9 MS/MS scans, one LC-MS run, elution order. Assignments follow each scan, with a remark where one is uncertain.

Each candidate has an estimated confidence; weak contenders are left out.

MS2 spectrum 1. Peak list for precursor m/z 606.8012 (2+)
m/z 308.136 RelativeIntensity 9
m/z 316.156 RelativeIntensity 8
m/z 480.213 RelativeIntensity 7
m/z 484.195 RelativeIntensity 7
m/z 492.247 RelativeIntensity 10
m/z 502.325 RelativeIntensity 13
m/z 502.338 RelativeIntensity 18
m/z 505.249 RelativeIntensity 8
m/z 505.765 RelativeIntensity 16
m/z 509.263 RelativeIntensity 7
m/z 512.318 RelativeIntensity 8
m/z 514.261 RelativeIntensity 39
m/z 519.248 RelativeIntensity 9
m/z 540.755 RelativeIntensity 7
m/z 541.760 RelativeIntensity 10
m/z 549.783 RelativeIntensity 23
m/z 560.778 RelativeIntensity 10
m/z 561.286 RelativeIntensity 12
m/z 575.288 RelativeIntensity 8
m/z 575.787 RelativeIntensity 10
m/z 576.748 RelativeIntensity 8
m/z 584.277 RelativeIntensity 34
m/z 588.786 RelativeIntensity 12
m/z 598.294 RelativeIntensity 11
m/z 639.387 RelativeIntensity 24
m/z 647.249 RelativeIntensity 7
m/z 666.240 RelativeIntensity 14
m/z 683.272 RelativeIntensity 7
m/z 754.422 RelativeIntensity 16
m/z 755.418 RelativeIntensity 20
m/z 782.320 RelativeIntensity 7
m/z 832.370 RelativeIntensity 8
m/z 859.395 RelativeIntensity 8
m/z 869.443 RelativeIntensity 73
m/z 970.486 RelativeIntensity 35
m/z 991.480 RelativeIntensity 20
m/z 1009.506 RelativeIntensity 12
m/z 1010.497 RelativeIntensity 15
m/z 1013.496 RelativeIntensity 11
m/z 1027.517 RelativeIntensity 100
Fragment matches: no assignments
Peptide matches: not identified

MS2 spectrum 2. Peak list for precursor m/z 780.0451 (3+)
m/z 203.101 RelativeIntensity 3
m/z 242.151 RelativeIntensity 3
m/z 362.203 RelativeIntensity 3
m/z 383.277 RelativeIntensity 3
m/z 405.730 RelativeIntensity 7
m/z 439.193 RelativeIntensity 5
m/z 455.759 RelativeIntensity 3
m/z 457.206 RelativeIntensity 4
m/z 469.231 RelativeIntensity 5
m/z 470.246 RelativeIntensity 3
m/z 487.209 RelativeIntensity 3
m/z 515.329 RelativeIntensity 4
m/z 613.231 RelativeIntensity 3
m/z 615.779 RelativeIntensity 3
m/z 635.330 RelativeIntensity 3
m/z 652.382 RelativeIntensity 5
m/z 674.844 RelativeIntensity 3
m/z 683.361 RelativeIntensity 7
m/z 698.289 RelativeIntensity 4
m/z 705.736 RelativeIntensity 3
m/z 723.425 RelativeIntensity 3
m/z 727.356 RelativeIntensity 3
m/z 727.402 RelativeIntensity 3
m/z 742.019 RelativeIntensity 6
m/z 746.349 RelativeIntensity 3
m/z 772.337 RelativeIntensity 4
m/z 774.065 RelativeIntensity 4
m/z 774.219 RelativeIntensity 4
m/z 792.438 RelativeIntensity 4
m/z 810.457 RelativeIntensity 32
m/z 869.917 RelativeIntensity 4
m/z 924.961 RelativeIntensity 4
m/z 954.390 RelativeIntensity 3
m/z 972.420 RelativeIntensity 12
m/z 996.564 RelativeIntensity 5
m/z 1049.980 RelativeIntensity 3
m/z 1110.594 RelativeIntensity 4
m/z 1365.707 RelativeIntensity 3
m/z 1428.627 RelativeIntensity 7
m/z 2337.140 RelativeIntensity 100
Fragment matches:
515.33	y4
652.38	y5 +H
723.43	y6 +A
810.46	y7 +S
405.73	y7^2
996.56	y9 +SV
1110.59	y10 +N
1365.71	y13 +PSA
683.36	y13^2
742.02	y21^3
772.34	b7
972.42	b9 +AE
1428.63	b14
792.44	y7-18
674.84	y13-17^2
924.96	y18-17^2
698.29	b6-17
2337.14	p
487.21	KDDQ internal
Peptide matches:
* LKDDQDGAEPSANSVSAHNLLR at M+1, leaning

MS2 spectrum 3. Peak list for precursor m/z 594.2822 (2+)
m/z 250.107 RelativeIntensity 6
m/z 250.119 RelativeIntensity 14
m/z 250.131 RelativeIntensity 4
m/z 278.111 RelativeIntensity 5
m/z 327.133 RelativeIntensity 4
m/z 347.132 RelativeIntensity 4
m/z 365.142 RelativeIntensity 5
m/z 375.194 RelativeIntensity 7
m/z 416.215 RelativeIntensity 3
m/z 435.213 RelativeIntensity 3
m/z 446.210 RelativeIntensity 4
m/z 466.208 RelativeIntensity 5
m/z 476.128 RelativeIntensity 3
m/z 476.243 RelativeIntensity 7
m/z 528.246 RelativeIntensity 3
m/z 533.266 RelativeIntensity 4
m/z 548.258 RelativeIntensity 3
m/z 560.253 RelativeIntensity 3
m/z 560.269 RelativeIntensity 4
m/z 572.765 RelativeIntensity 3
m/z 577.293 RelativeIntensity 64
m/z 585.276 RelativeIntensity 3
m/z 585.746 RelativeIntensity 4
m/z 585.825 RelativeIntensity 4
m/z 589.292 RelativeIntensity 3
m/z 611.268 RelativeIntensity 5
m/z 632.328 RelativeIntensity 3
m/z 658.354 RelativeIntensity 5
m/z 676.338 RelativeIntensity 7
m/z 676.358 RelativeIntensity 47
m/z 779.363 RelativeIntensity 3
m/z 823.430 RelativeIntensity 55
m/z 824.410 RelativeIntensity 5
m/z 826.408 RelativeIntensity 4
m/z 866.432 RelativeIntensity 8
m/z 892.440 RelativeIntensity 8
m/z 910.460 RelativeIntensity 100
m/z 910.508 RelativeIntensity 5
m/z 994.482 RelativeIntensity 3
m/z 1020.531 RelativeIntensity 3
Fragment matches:
375.19	y3 +AER
476.24	y4 +T
577.29	y5 +T
676.36	y6 +V
823.43	y7 +F
910.46	y8 +S
278.11	b2 +[+57.0215]-GY
365.14	b3 +S
611.27	b5 +FV
560.27	y5-17
658.35	y6-18
892.44	y8-18
347.13	b3-18
250.12	a2
585.28	p-18^2
Peptide matches:
* [+57.0215]-GYSFVTTAER, leaning

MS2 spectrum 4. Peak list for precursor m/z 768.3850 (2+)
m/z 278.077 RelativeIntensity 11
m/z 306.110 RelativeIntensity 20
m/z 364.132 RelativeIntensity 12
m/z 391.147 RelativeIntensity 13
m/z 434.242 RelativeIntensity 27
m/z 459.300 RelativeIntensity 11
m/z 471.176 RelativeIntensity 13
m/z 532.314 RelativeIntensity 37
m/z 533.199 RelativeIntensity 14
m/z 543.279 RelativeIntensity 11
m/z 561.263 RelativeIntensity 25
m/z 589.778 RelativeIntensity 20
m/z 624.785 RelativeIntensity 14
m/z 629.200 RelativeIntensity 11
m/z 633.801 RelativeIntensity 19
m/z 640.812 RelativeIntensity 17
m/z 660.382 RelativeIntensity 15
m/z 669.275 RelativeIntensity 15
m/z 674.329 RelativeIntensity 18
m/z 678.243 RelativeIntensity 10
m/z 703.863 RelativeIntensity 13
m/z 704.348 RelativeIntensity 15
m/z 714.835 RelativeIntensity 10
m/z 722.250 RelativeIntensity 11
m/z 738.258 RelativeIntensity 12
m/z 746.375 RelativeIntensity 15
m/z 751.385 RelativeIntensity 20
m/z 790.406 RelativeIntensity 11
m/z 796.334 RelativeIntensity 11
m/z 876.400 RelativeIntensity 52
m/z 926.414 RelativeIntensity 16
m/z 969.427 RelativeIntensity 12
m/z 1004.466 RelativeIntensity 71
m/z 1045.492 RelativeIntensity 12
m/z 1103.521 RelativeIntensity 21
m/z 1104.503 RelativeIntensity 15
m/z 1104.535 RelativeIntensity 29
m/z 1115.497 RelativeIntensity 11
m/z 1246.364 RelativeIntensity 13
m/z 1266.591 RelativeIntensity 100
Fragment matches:
561.26	y5
876.40	y8 +DSL
1004.47	y9 +Q
1103.52	y10 +V
1266.59	y11 +Y
633.80	y11^2
532.31	b4
660.38	b5 +Q
624.79	y11-18^2
Peptide matches:
* [+57.0215]-VLYVQDSLEGEAR, doubtful

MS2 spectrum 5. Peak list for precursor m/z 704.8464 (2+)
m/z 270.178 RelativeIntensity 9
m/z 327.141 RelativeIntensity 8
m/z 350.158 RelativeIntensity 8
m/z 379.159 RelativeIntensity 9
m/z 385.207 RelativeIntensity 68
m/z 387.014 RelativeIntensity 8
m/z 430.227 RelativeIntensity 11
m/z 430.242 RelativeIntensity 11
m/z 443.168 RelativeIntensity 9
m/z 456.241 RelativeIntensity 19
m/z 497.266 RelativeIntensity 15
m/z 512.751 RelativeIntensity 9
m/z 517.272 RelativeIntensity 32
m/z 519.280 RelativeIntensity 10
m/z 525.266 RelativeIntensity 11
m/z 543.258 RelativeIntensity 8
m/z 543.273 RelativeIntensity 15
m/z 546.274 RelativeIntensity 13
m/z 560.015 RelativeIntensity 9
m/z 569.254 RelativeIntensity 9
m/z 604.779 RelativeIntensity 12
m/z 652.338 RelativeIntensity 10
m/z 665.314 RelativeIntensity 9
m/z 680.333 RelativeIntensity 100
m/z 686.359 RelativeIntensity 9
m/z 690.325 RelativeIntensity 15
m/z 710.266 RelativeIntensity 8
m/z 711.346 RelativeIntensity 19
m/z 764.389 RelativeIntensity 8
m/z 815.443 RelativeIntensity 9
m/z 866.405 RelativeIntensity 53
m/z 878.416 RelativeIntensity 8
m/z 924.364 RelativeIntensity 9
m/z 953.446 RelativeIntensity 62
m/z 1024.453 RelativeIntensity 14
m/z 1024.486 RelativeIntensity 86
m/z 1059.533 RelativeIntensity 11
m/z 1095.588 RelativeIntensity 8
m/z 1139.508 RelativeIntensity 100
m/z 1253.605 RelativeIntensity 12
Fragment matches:
430.24	y4
517.27	y5 +S
680.33	y6 +Y
866.41	y7 +W
953.45	y8 +S
1024.49	y9 +A
512.75	y9^2
1139.51	y10 +D
270.18	b2 +[+57.0215]-VL
385.21	b3 +D
456.24	b4 +A
543.27	b5 +S
525.27	b5-18
711.35	b6-18
Peptide matches:
* [+57.0215]-VLDASWYSPGTR, leaning

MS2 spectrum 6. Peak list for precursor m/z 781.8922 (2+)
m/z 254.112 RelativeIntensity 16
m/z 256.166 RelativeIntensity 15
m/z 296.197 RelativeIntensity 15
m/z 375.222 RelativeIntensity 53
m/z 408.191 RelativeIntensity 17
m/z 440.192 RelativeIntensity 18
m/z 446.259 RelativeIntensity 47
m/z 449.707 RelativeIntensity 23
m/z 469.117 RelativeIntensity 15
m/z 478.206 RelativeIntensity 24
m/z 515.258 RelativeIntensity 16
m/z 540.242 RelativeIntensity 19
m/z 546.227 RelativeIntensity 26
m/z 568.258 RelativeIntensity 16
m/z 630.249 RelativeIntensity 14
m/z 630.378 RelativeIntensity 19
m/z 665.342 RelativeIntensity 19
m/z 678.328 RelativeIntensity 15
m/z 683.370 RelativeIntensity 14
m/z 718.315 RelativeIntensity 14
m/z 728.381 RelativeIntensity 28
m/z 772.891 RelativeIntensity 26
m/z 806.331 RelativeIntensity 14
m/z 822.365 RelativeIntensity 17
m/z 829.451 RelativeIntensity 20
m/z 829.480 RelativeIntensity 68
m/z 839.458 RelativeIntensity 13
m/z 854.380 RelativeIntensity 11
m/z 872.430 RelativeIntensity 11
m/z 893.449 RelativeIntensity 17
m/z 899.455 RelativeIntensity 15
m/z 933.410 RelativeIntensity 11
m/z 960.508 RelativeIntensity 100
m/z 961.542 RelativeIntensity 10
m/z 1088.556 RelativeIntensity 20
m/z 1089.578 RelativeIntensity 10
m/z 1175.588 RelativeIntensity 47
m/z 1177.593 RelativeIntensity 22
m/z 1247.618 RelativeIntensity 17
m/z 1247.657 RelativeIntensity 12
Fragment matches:
375.22	y3 +LDK
446.26	y4 +A
630.38	y6 +AL
829.48	y8 +AQ
960.51	y9 +M
1088.56	y10 +Q
1175.59	y11 +S
933.41	b9
665.34	y13-18^2
772.89	p-18^2
256.17	ALA internal
Peptide matches:
* [+57.0215]-GTTASQMAQALALDK, tentative

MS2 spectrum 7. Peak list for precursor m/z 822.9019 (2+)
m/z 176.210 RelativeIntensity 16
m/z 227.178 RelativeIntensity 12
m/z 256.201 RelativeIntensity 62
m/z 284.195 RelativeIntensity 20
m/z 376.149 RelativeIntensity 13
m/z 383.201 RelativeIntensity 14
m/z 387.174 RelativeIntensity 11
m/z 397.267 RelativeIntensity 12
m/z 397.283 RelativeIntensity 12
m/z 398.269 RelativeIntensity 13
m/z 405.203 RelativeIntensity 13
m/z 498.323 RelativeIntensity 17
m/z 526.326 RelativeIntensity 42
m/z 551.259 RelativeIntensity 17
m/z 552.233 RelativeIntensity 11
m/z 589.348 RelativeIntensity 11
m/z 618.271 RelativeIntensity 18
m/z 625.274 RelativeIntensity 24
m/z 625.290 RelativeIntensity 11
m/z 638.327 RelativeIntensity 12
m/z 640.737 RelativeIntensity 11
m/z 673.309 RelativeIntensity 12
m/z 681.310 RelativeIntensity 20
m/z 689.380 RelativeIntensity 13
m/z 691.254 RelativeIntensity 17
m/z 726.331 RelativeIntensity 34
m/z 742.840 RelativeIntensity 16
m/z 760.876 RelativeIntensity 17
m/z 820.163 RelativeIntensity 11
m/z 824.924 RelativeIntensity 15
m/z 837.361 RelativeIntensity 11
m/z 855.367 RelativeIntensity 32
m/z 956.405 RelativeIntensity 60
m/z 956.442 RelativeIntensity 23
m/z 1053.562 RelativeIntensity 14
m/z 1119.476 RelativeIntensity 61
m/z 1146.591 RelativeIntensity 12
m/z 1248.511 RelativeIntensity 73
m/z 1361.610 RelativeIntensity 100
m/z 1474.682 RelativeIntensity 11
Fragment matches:
405.20	y3 +EEK
625.29	y5 +GY
726.33	y6 +T
855.37	y7 +E
956.41	y8 +T
1119.48	y9 +Y
1248.51	y10 +E
1361.61	y11 +L
681.31	y11^2
1474.68	y12 +L
284.20	b2 +[+57.0215]-LL
397.28	b3 +L
526.33	b4 +E
689.38	b5 +Y
837.36	y7-18
256.20	a2
498.32	a4
Peptide matches:
* [+57.0215]-LLLEYTETGYEEK, fairly confident
Error: -2.3 ppm
From protein: Glutathione S-transferase Mu 6 (Gstm6, O35660)

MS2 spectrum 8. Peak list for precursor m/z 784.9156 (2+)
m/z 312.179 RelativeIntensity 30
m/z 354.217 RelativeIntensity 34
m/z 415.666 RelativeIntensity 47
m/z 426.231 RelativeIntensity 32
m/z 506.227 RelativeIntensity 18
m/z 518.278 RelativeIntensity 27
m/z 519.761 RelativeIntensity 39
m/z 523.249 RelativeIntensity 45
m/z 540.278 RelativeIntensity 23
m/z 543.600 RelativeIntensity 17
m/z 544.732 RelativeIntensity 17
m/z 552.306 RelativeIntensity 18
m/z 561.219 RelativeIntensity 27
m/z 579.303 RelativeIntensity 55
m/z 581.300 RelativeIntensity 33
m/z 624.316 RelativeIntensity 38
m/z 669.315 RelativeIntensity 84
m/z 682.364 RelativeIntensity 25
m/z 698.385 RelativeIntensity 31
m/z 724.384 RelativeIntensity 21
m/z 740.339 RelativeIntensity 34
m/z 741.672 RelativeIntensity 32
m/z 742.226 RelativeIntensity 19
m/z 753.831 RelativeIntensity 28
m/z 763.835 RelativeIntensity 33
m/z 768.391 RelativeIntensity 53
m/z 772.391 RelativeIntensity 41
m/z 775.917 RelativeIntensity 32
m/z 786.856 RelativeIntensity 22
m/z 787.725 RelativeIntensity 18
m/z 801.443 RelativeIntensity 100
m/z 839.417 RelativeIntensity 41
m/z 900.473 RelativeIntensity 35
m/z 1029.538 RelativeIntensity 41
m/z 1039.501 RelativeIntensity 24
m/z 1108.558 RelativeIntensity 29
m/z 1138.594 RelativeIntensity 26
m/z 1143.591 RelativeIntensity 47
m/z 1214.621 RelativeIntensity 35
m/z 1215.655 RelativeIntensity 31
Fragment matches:
801.44	y7
1029.54	y9 +EV
1143.59	y10 +N
1214.62	y11 +A
426.23	b4
540.28	b5 +N
669.32	b6 +E
768.39	b7 +V
523.25	b5-17
775.92	p-18^2
Peptide matches:
* [+57.0215]-SPLANEVSPETVLR, doubtful

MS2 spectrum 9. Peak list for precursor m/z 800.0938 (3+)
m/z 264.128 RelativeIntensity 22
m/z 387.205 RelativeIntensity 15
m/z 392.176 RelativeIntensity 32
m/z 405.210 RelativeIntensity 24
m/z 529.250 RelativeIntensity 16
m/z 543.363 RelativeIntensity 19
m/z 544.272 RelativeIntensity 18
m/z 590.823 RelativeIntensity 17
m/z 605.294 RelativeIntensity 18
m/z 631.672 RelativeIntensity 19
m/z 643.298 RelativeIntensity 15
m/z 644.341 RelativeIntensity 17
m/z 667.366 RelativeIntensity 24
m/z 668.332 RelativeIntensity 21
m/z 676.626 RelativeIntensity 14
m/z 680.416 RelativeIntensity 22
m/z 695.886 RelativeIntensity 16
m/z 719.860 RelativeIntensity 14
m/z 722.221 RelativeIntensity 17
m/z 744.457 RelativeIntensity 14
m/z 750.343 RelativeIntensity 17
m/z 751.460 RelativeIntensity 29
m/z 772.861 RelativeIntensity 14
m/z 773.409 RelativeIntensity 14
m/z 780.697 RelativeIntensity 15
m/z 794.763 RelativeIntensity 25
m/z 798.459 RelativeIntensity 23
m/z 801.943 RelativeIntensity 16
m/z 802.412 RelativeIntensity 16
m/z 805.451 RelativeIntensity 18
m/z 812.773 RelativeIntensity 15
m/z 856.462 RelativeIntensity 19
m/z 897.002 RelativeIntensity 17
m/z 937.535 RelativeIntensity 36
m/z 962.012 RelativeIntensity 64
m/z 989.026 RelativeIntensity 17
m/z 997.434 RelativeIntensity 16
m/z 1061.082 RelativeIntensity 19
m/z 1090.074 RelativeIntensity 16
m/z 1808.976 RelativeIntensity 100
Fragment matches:
543.36	y5
680.42	y6 +H
751.46	y7 +A
937.54	y8 +W
856.46	y15^2
1808.98	y16 +P
962.01	y17^2 +N
405.21	b3 +[+57.0215]-FSI
667.37	y12-17^2
989.03	y18-17^2
387.21	b3-18
Peptide matches:
* [+57.0215]-FSIANPVYVENVAWAHILAAR, doubtful

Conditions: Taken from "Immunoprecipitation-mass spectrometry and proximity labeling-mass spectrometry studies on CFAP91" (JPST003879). The analysed material came from Mus musculus. The study asks which proteins interact with or lie close to the radial spoke 3 protein CFAP91 in mouse testis and sperm. Testis lysates from wild-type mice and from Cfap91 knockout mice rescued with a CFAP91-BioID2-3xFLAG transgene were immunoprecipitated with anti-FLAG. Sperm from the same genotypes were biotin-labelled and streptavidin pull-downs were analysed by LC-MS/MS. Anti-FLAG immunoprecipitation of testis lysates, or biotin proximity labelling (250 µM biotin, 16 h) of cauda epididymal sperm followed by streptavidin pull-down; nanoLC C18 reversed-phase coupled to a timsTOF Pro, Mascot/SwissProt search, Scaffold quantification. Experimental condition: method: nanoLC-MS/MS, timsTOF Pro. Proteolysis was carried out with trypsin.